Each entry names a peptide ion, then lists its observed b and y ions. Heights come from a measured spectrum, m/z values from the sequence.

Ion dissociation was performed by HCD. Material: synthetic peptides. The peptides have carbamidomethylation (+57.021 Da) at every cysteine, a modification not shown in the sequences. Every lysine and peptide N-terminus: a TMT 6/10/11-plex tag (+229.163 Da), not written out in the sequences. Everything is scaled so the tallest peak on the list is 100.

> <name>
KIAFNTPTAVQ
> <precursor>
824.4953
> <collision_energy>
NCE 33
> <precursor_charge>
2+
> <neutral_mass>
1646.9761
147.08, 37 [y1]
246.14, 22 [y2]
317.18, 3 [y3]
418.23, 1 [y4]
515.28, 20 [y5]
516.83, 32 [b5 2+]
567.36, 98 [b6 2+]
587.43, 13 [b1]
615.88, 2 [b7 2+]
616.33, 2 [y6]
666.41, 97 [b8 2+]
700.51, 9 [b2]
701.93, 100 [b9 2+]
751.46, 32 [b10 2+]
771.55, 11 [b3]
918.62, 7 [b4]
1032.66, 19 [b5]
1133.71, 21 [b6]
1331.81, 3 [b8]
1402.85, 3 [b9]
1501.91, 1 [b10]
$$$$

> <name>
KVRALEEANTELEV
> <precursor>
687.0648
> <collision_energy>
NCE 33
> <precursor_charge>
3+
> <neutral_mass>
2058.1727
118.09, 5 [y1]
247.13, 4 [y2]
360.21, 1 [y3]
578.38, 3 [b6 2+]
642.91, 7 [b7 2+]
678.42, 12 [b8 2+]
735.45, 31 [b9 2+]
785.97, 21 [b10 2+]
850.49, 100 [b11 2+]
907.03, 16 [b12 2+]
971.55, 7 [b13 2+]
$$$$

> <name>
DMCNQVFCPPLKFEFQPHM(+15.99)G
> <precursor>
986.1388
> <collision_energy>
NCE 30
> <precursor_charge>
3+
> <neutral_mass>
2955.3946
223.07, 15 [y2]
345.20, 20 [b1]
360.13, 24 [y3]
431.18, 7 [y7 2+]
457.19, 88 [y4]
476.24, 12 [b2]
636.27, 15 [b3]
732.31, 5 [y6]
750.31, 15 [b4]
836.94, 32 [y12 2+]
861.36, 2 [y7]
878.37, 51 [b5]
916.95, 5 [y13 2+]
975.00, 34 [b12 2+]
977.44, 61 [b6]
990.49, 2 [y14 2+]
1008.42, 5 [y8]
1040.02, 2 [y15 2+]
1048.53, 10 [b13 2+]
1113.05, 32 [b14 2+]
1124.51, 37 [b7]
1186.59, 32 [b15 2+]
1250.61, 100 [b16 2+]
1284.54, 41 [b8]
1367.67, 2 [b18 2+]
1575.82, 2 [y11]
1672.87, 7 [y12]
$$$$

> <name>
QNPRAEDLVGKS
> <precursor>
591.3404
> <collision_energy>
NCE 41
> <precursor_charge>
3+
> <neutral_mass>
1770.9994
358.23, 17 [b1]
363.22, 13 [b4 2+]
463.26, 12 [b6 2+]
463.31, 5 [y2]
472.27, 57 [b2]
520.33, 61 [y3]
520.77, 100 [b7 2+]
577.31, 10 [b8 2+]
619.40, 34 [y4]
626.85, 7 [b9 2+]
650.87, 10 [y10 2+]
655.36, 7 [b10 2+]
707.90, 5 [y11 2+]
732.48, 45 [y5]
847.51, 13 [y6]
976.55, 3 [y7]
1040.53, 27 [b7]
1047.59, 10 [y8]
1153.62, 8 [b8]
1252.68, 4 [b9]
1309.71, 9 [b10]
$$$$

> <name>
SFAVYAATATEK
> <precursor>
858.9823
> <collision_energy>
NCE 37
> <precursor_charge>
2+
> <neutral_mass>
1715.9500
317.20, 22 [b1]
376.28, 100 [y1]
464.27, 25 [b2]
505.32, 15 [y2]
535.31, 61 [b3]
606.37, 26 [y3]
634.38, 47 [b4]
778.45, 15 [y5]
797.44, 28 [b5]
849.49, 19 [y6]
868.48, 24 [b6]
920.53, 17 [y7]
939.51, 14 [b7]
1040.56, 6 [b8]
1083.59, 28 [y8]
1182.66, 7 [y9]
1212.65, 4 [b10]
1253.69, 4 [y10]
1341.69, 3 [b11]
1400.76, 5 [y11]
$$$$

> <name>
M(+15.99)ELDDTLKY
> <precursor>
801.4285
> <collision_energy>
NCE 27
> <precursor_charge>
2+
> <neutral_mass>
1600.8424
377.21, 19 [b1]
506.25, 18 [b2]
539.34, 25 [y2]
619.33, 8 [b3]
652.42, 15 [y3]
710.89, 56 [b8 2+]
753.47, 100 [y4]
849.39, 46 [b5]
868.50, 78 [y5]
950.43, 7 [b6]
983.52, 33 [y6]
1063.52, 11 [b7]
1096.61, 31 [y7]
1225.65, 36 [y8]
$$$$

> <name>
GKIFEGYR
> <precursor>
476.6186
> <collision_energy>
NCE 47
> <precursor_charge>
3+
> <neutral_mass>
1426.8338
175.12, 100 [y1]
287.19, 12 [b1]
322.73, 27 [b2 2+]
338.18, 6 [y2]
379.27, 36 [b3 2+]
395.20, 57 [y3]
452.80, 21 [b4 2+]
517.33, 17 [b5 2+]
524.25, 8 [y4]
545.84, 8 [b6 2+]
644.45, 1 [b2]
671.31, 10 [y5]
784.40, 6 [y6]
$$$$

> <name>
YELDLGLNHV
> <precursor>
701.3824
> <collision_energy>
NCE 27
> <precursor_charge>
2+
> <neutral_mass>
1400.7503
255.15, 54 [y2]
369.19, 23 [y3]
393.23, 4 [b1]
482.27, 2 [y4]
522.28, 7 [b2]
539.29, 6 [y5]
635.36, 8 [b3]
642.84, 100 [b9 2+]
652.38, 42 [y6]
750.39, 49 [b4]
767.40, 2 [y7]
863.47, 10 [b5]
880.49, 2 [y8]
920.49, 16 [b6]
1009.53, 1 [y9]
1033.58, 20 [b7]
1147.62, 47 [b8]
$$$$

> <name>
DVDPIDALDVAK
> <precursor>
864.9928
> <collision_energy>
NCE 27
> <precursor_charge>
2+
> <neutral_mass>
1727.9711
345.20, 11 [b1]
376.28, 11 [y1]
444.27, 11 [b2]
447.31, 11 [y2]
546.38, 25 [y3]
559.29, 100 [b3]
661.41, 7 [y4]
769.43, 4 [b5]
774.49, 4 [y5]
845.53, 29 [y6]
884.46, 26 [b6]
955.49, 3 [b7]
960.56, 5 [y7]
1068.58, 3 [b8]
1170.69, 45 [y9]
1183.60, 11 [b9]
1282.67, 2 [b10]
1285.72, 4 [y10]
1353.71, 2 [b11]
1384.79, 2 [y11]
$$$$

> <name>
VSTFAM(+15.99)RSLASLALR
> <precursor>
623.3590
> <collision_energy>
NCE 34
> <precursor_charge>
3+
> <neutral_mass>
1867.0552
175.12, 100 [y1]
288.20, 3 [y2]
329.24, 25 [b1]
359.24, 7 [y3]
416.27, 5 [b2]
472.32, 3 [y4]
493.81, 11 [y9 2+]
517.32, 19 [b3]
519.78, 16 [b7 2+]
559.36, 22 [y5]
563.30, 5 [b8 2+]
567.33, 5 [y10 2+]
630.39, 40 [y6]
655.36, 6 [b10 2+]
664.39, 27 [b4]
676.38, 4 [y12 2+]
698.88, 15 [b11 2+]
735.42, 26 [b5]
743.48, 18 [y7]
755.42, 18 [b12 2+]
770.42, 11 [y14 2+]
790.94, 33 [b13 2+]
830.51, 32 [y8]
847.48, 10 [b14 2+]
$$$$